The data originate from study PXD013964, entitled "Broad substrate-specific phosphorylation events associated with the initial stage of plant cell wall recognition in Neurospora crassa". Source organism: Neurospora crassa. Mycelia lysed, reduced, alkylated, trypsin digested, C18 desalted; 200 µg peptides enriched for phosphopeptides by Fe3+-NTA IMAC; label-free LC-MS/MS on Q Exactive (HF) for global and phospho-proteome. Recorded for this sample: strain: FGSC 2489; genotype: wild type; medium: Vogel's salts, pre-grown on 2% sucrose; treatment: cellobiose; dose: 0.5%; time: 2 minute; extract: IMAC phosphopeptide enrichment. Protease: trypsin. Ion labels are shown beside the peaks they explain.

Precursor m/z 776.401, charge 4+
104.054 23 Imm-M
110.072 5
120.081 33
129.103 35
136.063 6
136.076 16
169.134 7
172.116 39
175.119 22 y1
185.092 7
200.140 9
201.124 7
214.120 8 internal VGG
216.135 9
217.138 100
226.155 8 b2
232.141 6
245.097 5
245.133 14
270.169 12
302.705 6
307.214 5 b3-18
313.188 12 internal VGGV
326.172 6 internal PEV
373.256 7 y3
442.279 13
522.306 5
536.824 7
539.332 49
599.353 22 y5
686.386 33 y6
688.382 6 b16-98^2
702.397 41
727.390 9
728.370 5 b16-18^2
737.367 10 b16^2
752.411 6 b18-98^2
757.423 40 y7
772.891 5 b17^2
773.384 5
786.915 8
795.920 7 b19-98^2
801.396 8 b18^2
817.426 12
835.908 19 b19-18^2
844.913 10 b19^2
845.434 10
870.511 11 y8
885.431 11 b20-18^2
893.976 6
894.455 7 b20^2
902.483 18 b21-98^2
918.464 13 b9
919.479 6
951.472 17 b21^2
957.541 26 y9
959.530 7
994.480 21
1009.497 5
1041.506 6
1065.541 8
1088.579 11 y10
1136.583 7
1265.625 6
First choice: KPVGGVGS[Phospho]RPGTAGTAAGSVNLMSLASPEVVR (prob. 70%) / KPVGGVGSRPGT[Phospho]AGTAAGSVNLMSLASPEVVR (prob. 15%) / KPVGGVGSRPGTAGT[Phospho]AAGSVNLMSLASPEVVR (prob. 10%)
The peaks do not settle the modification site.
From protein: LAlv9 family protein (NCU07023, V5IMN4)
Protein positions: 759-790